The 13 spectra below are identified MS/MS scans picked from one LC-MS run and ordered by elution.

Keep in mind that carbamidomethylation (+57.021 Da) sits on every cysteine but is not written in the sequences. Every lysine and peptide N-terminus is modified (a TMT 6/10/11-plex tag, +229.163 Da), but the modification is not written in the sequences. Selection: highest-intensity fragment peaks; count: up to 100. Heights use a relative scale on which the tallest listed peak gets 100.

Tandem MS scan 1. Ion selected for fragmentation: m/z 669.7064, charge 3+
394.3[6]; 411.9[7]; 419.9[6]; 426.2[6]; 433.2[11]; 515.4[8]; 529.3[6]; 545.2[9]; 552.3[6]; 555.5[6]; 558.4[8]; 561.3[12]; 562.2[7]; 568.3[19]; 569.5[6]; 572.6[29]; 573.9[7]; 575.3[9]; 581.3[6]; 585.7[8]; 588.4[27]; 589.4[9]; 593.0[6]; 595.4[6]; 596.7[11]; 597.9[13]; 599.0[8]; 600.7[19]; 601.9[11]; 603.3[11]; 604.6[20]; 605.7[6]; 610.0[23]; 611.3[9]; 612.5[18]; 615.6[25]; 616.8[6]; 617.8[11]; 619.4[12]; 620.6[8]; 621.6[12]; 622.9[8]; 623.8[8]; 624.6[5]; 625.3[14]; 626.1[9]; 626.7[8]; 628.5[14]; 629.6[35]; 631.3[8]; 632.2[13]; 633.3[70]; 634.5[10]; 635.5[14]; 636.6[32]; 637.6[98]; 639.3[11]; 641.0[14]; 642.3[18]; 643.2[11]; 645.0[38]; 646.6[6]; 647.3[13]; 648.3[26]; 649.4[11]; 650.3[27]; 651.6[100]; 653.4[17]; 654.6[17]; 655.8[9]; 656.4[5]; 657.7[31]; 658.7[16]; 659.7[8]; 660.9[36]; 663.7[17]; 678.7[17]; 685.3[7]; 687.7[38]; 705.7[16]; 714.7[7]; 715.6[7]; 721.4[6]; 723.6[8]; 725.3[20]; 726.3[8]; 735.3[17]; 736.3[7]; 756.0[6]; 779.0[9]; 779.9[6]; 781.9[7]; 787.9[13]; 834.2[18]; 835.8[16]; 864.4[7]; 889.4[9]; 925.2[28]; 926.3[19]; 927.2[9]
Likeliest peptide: KAENQNESSQGK
Chance of being right: 0.90
Alternatives: n/a
Measured neutral mass: 2006.097 Da
Interpreted peaks: {"y3": 561.3, "y4": 648.3, "y6": 864.4, "b6(2+)": 572.6, "b7(2+)": 636.6, "b10(2+)": 787.9, "y2 or y6(2+)": 433.2, "y4 iso1": 649.4}

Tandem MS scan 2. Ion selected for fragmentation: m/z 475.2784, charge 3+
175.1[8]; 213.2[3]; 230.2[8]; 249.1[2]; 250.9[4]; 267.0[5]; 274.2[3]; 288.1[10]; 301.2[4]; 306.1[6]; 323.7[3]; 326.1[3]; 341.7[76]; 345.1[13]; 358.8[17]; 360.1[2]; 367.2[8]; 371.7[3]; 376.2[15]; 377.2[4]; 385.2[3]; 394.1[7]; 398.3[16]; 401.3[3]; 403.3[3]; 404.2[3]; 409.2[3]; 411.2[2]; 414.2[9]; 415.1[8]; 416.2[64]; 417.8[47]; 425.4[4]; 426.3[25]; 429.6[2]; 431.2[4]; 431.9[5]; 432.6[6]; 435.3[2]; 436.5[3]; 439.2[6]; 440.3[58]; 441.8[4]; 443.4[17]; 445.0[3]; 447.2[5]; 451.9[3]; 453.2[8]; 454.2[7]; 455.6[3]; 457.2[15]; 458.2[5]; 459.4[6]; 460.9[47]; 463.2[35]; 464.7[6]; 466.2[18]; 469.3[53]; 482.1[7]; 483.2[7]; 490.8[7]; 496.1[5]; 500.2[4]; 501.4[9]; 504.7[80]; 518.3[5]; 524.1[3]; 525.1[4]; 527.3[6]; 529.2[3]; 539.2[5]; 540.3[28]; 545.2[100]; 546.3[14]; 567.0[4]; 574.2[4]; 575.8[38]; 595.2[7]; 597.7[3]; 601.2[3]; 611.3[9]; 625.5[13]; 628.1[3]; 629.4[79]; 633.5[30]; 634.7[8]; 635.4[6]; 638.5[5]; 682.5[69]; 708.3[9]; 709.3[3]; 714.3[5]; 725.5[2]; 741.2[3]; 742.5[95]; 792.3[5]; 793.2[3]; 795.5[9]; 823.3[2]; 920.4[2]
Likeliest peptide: ALSQIHEAAVR
Chance of being right: 0.99
Alternatives: n/a
Measured neutral mass: 1422.813 Da
Interpreted peaks: {"y1": 175.1, "y2": 274.2, "y3": 345.1, "y4": 416.2, "y5": 545.2, "y6": 682.5, "y6(2+)": 341.7, "y7": 795.5, "b1": 301.2, "b2": 414.2, "b3": 501.4, "b4": 629.4, "b5": 742.5, "b6(2+)": 440.3, "b7(2+)": 504.7, "b8(2+)": 540.3, "b9(2+)": 575.8, "b10(2+)": 625.5, "b4-18": 611.3, "y7(2+) or y4-18": 398.3, "precursor-18(3+)": 469.3, "y5 iso1": 546.3}

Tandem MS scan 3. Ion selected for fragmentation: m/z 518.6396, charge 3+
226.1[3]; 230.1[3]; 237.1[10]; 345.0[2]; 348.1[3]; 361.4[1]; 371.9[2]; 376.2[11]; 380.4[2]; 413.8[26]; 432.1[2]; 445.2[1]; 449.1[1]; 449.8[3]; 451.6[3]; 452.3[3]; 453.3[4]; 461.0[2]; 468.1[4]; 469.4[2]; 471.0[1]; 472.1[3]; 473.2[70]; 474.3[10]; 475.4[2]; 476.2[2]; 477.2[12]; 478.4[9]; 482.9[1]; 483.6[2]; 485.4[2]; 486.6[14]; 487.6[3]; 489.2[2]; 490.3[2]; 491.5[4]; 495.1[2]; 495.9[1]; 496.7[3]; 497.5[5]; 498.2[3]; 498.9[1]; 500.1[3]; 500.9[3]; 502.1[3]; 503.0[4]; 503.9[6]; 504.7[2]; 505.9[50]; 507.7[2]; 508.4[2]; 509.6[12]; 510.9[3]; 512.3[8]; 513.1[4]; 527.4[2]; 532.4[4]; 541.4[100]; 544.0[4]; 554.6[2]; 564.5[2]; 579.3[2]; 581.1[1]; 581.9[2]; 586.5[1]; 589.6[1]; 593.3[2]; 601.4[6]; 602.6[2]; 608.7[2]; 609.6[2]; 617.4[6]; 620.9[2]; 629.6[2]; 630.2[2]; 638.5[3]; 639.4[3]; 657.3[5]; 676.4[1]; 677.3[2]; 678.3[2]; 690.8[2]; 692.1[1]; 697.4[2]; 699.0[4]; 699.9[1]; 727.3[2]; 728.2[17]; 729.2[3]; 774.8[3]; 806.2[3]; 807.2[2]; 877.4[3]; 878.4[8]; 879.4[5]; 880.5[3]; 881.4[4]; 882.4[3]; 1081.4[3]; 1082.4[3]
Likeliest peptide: LQGEAPQGAPK
Chance of being right: 0.99
Alternatives: n/a
Measured neutral mass: 1552.897 Da
Interpreted peaks: {"y1": 376.2, "y2": 473.2, "y2(2+)": 237.1, "y4": 601.4, "y6(2+)": 413.8, "b4": 657.3, "b5": 728.2, "b7(2+)": 477.2, "b8(2+)": 505.9, "b9": 1081.4, "b9(2+)": 541.4, "y2 iso1": 474.3, "y4 iso1": 602.6, "b5 iso1": 729.2}

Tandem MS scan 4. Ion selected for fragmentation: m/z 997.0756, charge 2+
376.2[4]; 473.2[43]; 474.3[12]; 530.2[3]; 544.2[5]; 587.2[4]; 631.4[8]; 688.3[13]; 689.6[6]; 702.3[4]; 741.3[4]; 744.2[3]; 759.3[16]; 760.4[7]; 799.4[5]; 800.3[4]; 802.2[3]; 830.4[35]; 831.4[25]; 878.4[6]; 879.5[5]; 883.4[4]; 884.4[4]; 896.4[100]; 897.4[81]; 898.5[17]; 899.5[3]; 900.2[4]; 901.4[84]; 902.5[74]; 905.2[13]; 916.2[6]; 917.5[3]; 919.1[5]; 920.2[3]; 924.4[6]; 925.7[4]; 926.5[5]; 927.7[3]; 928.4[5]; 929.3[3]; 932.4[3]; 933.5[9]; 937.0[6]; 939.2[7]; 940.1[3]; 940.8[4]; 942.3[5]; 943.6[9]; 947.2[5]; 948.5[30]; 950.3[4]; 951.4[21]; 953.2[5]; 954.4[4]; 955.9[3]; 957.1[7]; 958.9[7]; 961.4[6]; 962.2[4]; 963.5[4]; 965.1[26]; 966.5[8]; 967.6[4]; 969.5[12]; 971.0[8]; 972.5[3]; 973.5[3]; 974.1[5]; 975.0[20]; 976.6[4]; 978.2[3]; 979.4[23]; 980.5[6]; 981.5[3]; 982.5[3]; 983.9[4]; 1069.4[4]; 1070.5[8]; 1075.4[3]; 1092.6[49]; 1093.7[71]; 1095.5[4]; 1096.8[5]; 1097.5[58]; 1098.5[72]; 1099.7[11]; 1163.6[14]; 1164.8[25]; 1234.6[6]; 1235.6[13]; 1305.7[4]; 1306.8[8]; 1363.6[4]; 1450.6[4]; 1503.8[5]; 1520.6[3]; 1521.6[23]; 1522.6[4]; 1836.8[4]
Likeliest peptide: ATAGGTAAAPVPPASAPK
Chance of being right: 0.99
Alternatives: n/a
Measured neutral mass: 1992.137 Da
Interpreted peaks: {"y1": 376.2, "y3": 544.2, "y4": 631.4, "y5": 702.3, "y6": 799.4, "y7": 896.4, "y9": 1092.6, "y10": 1163.6, "y11": 1234.6, "y12": 1305.7, "b4": 530.2, "b5": 587.2, "b6": 688.3, "b7": 759.3, "b8": 830.4, "b9": 901.4, "b11": 1097.5, "y15-17": 1503.8, "b7-18": 741.3, "b9-18": 883.4, "y2 or b3": 473.2, "b7 iso1": 760.4}

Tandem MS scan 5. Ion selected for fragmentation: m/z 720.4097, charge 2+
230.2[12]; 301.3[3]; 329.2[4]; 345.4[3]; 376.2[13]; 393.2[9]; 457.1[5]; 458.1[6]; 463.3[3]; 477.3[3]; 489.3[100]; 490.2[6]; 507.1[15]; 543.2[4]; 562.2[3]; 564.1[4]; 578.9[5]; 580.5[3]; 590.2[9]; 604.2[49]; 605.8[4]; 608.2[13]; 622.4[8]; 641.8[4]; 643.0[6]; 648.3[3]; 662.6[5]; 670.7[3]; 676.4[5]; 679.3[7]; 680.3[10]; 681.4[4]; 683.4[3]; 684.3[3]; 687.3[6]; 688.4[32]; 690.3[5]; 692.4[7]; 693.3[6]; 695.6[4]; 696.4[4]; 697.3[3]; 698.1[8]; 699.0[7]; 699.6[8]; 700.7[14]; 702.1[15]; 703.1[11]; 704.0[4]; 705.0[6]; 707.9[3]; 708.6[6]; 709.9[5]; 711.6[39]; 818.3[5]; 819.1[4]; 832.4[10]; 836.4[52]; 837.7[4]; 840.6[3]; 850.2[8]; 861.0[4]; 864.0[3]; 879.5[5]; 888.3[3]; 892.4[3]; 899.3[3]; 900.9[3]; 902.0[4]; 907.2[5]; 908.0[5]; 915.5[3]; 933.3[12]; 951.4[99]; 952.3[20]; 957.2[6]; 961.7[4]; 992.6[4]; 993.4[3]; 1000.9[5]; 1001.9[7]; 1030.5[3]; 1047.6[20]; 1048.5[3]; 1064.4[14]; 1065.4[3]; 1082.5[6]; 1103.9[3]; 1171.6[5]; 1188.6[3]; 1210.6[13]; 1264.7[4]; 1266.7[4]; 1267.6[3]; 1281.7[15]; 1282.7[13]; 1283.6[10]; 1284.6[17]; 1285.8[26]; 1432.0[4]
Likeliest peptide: YNDIDLTK
Chance of being right: 0.98
Alternatives: n/a
Measured neutral mass: 1438.805 Da
Interpreted peaks: {"y1": 376.2, "y2": 477.3, "y3": 590.2, "y5": 818.3, "y6": 933.3, "y7": 1047.6, "b1": 393.2, "b2": 507.1, "b3": 622.4, "b5": 850.2, "b7": 1064.4, "y4-18": 687.3, "y6-18": 915.5, "y7-17": 1030.5, "b2-18": 489.3, "b3-18": 604.2, "b5-18": 832.4, "precursor-18(2+)": 711.6, "y7 iso1": 1048.5, "b7 iso1": 1065.4}

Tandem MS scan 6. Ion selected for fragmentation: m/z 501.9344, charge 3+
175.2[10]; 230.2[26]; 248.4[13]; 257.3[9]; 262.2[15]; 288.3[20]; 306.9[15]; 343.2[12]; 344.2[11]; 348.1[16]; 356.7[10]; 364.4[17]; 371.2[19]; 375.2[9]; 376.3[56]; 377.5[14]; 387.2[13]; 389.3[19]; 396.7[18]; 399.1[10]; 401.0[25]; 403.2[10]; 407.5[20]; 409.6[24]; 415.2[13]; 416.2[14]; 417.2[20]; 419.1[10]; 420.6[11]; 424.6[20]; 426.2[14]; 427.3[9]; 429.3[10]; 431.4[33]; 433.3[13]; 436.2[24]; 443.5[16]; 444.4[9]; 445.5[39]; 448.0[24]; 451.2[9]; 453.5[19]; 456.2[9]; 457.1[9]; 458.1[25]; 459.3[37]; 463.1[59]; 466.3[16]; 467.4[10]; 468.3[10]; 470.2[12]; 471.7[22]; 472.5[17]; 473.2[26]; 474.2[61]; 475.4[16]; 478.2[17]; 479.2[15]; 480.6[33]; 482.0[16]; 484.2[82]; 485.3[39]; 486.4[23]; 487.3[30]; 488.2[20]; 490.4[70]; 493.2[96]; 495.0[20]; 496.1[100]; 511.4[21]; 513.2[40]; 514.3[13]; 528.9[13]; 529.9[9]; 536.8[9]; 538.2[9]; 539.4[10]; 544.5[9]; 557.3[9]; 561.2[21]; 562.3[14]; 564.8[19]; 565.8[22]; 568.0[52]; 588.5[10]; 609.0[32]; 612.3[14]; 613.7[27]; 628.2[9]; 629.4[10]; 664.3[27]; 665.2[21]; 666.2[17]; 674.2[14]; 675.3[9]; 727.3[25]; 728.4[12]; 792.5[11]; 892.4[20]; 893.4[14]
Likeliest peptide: TFWLDVSHNR
Chance of being right: 0.90
Alternatives: n/a
Measured neutral mass: 1502.781 Da
Interpreted peaks: {"y1": 175.2, "y3": 426.2, "y4": 513.2, "y5": 612.3, "y6": 727.3, "y6(2+)": 364.4, "y7(2+)": 420.6, "b2": 478.2, "b3": 664.3, "b5": 892.4, "b6-18(2+)": 487.3, "y4 iso1": 514.3, "y6 iso1": 728.4, "b5 iso1": 893.4}

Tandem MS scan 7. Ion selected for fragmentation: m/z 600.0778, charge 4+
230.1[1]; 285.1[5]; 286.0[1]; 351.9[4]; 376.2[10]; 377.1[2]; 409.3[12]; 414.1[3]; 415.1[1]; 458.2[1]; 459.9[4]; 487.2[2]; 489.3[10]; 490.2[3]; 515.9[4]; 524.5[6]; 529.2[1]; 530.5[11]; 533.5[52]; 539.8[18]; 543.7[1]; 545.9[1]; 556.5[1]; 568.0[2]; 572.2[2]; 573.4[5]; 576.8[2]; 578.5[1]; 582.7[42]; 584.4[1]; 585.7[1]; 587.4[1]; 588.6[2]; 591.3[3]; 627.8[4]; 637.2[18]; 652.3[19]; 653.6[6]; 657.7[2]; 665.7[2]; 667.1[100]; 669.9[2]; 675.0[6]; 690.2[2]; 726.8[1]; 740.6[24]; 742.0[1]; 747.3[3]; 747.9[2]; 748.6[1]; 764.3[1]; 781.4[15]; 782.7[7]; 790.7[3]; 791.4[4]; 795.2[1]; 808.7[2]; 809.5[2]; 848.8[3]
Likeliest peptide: KDDLEGTDFHEYLK
Chance of being right: 0.99
Alternatives: n/a
Measured neutral mass: 2396.282 Da
Interpreted peaks: {"y1": 376.2, "y2": 489.3, "y3": 652.3, "y4": 781.4, "y5(2+)": 459.9, "y6(2+)": 533.5, "b2(2+)": 351.9, "b3(2+)": 409.3, "b5(2+)": 530.5, "b8(2+)": 667.1, "b9(2+)": 740.6, "b10(3+)": 539.8, "b11(3+)": 582.7, "b12(3+)": 637.2, "y1 iso1": 377.1, "y2 iso1": 490.2}

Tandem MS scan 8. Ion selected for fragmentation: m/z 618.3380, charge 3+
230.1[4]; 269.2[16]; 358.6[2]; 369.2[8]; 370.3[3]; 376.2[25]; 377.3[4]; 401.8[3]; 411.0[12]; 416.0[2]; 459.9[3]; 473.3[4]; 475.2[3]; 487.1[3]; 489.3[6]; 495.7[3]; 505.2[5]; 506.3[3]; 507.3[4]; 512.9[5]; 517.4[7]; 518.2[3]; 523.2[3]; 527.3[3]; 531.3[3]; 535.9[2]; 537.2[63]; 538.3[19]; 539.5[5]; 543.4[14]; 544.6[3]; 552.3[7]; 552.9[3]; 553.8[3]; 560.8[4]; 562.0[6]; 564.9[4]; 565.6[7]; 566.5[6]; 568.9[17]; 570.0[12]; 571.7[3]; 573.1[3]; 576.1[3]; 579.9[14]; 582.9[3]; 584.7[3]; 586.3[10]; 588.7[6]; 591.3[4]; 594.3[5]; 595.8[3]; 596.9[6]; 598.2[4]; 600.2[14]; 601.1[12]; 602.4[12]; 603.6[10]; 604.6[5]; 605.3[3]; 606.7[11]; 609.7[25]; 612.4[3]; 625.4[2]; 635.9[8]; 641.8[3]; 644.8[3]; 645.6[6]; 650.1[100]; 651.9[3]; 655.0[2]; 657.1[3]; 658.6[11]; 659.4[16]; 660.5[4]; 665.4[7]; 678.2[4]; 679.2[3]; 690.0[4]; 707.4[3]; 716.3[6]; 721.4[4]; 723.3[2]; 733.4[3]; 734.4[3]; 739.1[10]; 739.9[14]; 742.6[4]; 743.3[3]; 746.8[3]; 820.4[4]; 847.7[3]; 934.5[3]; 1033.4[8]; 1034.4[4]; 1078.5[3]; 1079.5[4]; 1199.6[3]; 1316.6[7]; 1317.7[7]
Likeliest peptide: IYPLSDDPSVPAPPR
Chance of being right: 0.99
Alternatives: n/a
Measured neutral mass: 1851.992 Da
Interpreted peaks: {"y3": 369.2, "y5": 537.2, "y5(2+)": 269.2, "y7": 723.3, "y8": 820.4, "y8(2+)": 411.0, "b4": 716.3, "b7": 1033.4, "b9(2+)": 609.7, "b10": 1316.6, "b10(2+)": 658.6, "b3-17": 586.3, "b9-18": 1199.6, "b9-18(2+)": 600.2, "b10-18(2+)": 650.1, "y3 iso1": 370.3, "y5 iso1": 538.3, "b7 iso1": 1034.4, "b10 iso1": 1317.7}

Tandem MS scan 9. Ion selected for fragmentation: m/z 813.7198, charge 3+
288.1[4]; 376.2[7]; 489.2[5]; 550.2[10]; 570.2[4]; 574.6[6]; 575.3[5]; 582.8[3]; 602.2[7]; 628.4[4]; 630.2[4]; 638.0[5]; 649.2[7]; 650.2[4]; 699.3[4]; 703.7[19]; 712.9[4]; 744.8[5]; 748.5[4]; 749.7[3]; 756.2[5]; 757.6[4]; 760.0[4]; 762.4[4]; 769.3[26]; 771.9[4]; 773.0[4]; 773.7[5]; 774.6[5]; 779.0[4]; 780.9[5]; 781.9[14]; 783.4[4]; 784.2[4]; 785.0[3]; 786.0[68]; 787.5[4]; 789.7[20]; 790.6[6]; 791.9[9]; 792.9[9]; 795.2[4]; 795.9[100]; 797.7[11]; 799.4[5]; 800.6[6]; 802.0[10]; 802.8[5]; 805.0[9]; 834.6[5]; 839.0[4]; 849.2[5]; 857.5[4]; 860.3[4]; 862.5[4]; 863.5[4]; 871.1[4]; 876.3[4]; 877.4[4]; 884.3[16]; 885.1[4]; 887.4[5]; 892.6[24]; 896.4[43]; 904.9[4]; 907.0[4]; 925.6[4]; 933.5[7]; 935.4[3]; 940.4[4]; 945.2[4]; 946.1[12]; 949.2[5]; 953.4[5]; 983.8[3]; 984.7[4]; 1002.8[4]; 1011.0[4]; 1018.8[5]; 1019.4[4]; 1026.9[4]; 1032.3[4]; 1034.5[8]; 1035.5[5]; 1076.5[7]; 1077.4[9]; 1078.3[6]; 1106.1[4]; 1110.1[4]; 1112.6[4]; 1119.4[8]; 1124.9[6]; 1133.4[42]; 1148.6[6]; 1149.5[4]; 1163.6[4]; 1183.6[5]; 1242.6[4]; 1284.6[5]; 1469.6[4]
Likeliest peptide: WEEAM[+15.9949]ANAQETGNLVM[+15.9949]DIR
Chance of being right: 0.90
Alternatives: n/a
Measured neutral mass: 2438.138 Da
Interpreted peaks: {"y2": 288.1, "y4": 550.2, "y5": 649.2, "y6": 762.4, "y7": 876.3, "y8": 933.5, "y9": 1034.5, "y10": 1163.6, "b5": 892.6, "b7": 1077.4, "b8": 1148.6, "b10(2+)": 703.7, "b14(2+)": 896.4, "b18(2+)": 1133.4, "y9 iso1": 1035.5, "b7 iso1": 1078.3, "b8 iso1": 1149.5}

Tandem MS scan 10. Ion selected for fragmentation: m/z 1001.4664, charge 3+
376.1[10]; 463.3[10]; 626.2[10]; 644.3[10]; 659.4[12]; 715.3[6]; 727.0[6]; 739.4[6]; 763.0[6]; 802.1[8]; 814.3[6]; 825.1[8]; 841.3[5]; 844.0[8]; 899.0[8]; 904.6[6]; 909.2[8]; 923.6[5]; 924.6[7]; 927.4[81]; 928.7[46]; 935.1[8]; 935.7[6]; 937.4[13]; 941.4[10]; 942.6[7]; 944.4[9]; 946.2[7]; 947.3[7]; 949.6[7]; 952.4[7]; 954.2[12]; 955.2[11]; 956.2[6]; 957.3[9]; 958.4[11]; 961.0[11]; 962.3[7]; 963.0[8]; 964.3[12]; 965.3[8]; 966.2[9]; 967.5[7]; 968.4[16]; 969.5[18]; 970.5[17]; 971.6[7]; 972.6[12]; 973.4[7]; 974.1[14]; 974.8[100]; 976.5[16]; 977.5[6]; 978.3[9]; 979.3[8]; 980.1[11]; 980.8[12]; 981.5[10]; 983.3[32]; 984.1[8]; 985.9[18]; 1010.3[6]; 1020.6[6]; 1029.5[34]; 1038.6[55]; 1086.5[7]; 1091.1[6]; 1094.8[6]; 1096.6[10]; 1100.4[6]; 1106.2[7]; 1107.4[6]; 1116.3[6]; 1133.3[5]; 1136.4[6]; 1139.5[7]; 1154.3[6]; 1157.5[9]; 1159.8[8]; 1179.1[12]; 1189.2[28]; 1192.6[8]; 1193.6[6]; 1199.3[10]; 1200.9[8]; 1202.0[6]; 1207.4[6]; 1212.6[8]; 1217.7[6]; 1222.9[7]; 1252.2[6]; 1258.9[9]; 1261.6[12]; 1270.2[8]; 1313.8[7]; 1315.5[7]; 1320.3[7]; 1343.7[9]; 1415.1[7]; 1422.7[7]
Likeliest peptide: EDGPWIPYQYYSGSCENTYSK
Chance of being right: 0.99
Alternatives: n/a
Measured neutral mass: 3001.377 Da
Interpreted peaks: {"y1": 376.1, "y2": 463.3, "y3": 626.2, "y8": 1217.7, "y11(2+)": 763.0, "y15(2+)": 1038.6, "b5": 814.3, "b6": 927.4, "b14(2+)": 937.4, "b18(2+)": 1189.2, "y15-18(2+)": 1029.5, "b19-18(2+)": 1261.6}

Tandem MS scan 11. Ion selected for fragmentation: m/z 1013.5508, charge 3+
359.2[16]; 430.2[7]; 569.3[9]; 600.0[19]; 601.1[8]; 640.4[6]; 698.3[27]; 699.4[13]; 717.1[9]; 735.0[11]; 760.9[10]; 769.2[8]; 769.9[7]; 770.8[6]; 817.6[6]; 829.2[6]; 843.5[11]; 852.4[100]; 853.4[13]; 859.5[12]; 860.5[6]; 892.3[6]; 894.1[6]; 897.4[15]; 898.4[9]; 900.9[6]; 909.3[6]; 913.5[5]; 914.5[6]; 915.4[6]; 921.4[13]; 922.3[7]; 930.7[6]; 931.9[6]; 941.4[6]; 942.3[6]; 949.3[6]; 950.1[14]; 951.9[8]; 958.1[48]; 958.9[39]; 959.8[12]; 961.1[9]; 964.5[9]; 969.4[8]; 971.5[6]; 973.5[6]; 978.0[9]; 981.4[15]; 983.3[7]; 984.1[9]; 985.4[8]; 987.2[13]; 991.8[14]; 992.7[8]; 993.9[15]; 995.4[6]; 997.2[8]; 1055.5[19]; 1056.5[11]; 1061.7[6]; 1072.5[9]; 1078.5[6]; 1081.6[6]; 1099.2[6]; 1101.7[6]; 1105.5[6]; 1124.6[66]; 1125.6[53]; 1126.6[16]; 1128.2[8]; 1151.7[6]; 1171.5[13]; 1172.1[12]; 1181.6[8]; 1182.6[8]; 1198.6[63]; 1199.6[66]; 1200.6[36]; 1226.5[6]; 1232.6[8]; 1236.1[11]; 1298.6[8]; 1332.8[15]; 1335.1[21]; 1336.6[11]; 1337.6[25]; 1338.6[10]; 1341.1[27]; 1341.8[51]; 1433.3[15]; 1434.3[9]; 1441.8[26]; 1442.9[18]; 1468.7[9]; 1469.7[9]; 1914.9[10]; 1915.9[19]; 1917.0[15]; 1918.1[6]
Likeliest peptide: EPLEAQNIPDSFGNVPLEMKPVR
Chance of being right: 0.99
Alternatives: n/a
Measured neutral mass: 3037.631 Da
Interpreted peaks: {"y5": 859.5, "y5(2+)": 430.2, "y7": 1101.7, "y8": 1198.6, "y8(2+)": 600.0, "y11": 1468.7, "y11(2+)": 735.0, "y13(2+)": 852.4, "y15": 1914.9, "y15(2+)": 958.1, "y19(2+)": 1171.5, "y20(2+)": 1236.1, "y22(2+)": 1341.1, "b1": 359.2, "b3": 569.3, "b4": 698.3, "b6": 897.4, "b8": 1124.6, "b10": 1336.6, "b15(2+)": 921.4, "b16(2+)": 969.4, "b20(2+)": 1335.1, "y6-17": 971.5, "y8-17": 1181.6, "b18-18(2+)": 1081.6, "b4 iso1": 699.4, "y5 iso1": 860.5, "b6 iso1": 898.4, "b8 iso1": 1125.6, "y11 iso1": 1469.7}

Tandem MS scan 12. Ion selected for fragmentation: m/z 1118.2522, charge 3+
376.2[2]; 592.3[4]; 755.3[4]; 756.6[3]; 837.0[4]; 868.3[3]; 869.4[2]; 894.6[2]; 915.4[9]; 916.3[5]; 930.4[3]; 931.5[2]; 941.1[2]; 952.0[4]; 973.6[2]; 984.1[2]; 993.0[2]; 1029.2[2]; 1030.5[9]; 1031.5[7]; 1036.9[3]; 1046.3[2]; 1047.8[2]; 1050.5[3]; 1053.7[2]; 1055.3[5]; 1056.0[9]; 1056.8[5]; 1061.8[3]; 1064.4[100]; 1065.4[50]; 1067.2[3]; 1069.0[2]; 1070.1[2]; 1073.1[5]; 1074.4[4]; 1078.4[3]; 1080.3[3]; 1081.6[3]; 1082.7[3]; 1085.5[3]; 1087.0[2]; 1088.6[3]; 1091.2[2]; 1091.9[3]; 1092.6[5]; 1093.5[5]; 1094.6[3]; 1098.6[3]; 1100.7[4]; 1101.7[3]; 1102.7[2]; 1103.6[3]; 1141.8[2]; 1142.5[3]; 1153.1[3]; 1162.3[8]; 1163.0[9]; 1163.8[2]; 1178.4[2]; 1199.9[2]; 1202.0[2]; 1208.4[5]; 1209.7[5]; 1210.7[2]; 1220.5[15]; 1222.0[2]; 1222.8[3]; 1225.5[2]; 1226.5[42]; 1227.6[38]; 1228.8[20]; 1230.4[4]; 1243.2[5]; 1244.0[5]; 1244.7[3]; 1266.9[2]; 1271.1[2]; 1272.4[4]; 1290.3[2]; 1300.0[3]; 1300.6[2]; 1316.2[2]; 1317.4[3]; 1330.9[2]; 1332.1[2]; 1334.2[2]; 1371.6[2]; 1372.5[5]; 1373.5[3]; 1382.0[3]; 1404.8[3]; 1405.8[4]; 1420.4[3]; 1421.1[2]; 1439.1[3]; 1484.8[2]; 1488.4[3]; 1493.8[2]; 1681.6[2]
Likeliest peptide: AEWADIDPVPQNDGPNPVVQIIYSEK
Chance of being right: 0.90
Alternatives: n/a
Measured neutral mass: 3351.735 Da
Interpreted peaks: {"y1": 376.2, "y3": 592.3, "y4": 755.3, "y5": 868.3, "y10": 1404.8, "y13(2+)": 837.0, "y17(2+)": 1064.4, "y19(2+)": 1162.3, "b6": 915.4, "b7": 1030.5, "b9": 1226.5, "y17-17(2+)": 1056.0, "b6 iso1": 916.3, "b7 iso1": 1031.5, "b9 iso1": 1227.6}

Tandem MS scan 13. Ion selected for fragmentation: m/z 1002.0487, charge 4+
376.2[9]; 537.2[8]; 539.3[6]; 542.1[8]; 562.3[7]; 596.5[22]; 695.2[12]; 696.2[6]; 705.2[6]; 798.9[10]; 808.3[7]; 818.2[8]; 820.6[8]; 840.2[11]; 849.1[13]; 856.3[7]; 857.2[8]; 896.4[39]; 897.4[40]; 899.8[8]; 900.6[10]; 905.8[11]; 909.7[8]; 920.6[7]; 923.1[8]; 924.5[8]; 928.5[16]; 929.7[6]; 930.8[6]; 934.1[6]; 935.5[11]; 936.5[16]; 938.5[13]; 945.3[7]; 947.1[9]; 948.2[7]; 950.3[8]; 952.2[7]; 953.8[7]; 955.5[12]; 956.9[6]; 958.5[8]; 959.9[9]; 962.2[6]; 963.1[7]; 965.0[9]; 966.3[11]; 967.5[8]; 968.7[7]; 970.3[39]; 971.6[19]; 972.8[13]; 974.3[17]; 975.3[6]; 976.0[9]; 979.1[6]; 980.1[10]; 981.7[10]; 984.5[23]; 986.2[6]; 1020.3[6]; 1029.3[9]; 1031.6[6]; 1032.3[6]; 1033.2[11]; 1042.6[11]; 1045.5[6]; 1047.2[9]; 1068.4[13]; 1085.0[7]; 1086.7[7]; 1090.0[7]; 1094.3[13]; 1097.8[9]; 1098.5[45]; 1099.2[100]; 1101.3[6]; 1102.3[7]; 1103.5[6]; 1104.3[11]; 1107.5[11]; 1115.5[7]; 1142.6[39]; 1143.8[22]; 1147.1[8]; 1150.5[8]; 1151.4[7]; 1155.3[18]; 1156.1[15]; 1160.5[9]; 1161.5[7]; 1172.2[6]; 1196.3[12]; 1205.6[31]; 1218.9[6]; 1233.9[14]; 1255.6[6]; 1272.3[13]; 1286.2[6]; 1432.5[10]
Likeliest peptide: GEGAGIDVTLPAGEVTLPGVSGDISLPEVALEGLEGK
Chance of being right: 0.90
Alternatives: n/a
Measured neutral mass: 4004.166 Da
Interpreted peaks: {"y1": 376.2, "y3": 562.3, "y7": 974.3, "y8": 1045.5, "y20(2+)": 1098.5, "y21(2+)": 1155.3, "y22(2+)": 1205.6, "y27(2+)": 1432.5, "b8": 928.5, "b10": 1142.6, "b22(2+)": 1104.3, "y7 iso1": 975.3}

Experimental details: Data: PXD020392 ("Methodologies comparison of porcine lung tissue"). This sample is of Sus scrofa domesticus origin. Experimental condition: material: lung tissue; tmt mix: control and hydrogen sulfide inhalation lung samples; fraction: fraction 4. Proteolytic enzyme: trypsin. Instrument: Orbitrap Fusion Lumos (fragmentation by CID). Fragment m/z values are accurate only to about 0.5.